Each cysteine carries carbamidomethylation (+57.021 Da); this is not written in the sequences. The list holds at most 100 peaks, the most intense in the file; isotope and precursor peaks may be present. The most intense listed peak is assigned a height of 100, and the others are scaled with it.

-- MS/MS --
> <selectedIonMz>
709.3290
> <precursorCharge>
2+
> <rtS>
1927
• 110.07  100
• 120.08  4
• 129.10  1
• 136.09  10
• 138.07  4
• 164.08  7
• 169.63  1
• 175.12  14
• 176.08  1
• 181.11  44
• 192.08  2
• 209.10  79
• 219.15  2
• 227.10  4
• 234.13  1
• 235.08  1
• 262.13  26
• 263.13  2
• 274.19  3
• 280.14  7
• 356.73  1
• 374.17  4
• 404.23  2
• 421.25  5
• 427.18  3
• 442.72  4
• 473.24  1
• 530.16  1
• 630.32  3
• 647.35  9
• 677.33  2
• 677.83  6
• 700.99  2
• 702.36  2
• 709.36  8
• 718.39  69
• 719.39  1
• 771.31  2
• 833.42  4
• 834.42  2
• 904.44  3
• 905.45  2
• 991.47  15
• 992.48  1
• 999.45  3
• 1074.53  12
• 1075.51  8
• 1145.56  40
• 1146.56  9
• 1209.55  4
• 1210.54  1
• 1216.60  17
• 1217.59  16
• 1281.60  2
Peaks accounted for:
ion	m/z
y1 +R	175.12
y2 +V	274.19
y3 +F	421.25
y5 +PE	647.35
y6 +A	718.39
y7 +D	833.42
y8 +A	904.44
y9 +S	991.47
y11 +AM[Oxidation]	1209.55
b2 +HA	209.10
b3 +A	280.14
b4 +M[Oxidation]	427.18
b8	771.31
y3-NH3	404.23
y5-NH3	630.32
y11-CH4SO	1145.56
y12-CH4SO	1216.60
b3-H2O	262.13
a2	181.11
p-CH4SO++	677.33
int(PE)	227.10
int(M[Oxidation]S)	235.08
int(PEF)	374.17
int(PEFV)	473.24
imm(H)	110.07
imm(F)	120.08
b3-H2O isotope	263.13
y6 isotope	719.39
y7 isotope	834.42
y9 isotope	992.48
y11-CH4SO isotope	1146.56
y11 isotope	1210.54
y12-CH4SO isotope	1217.59
Putative peptide: HAAM[Oxidation]SADAPEFVR
Probability: 99%
Other contenders: none
Calculated mass: 1416.6456 Da | Error: -1.5 ppm | Share of listed intensity explained: 86% | Cleavages seen: 10 of 12 | Precursor neutral mass: 1416.643 Da | Order not fixed by the main ion series: H1-A2, P9-E10

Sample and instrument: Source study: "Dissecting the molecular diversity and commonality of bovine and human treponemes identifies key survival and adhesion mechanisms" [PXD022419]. The sample: material: cell pellet. Peptides were generated by digestion with trypsin. Spectrometer: Q Exactive.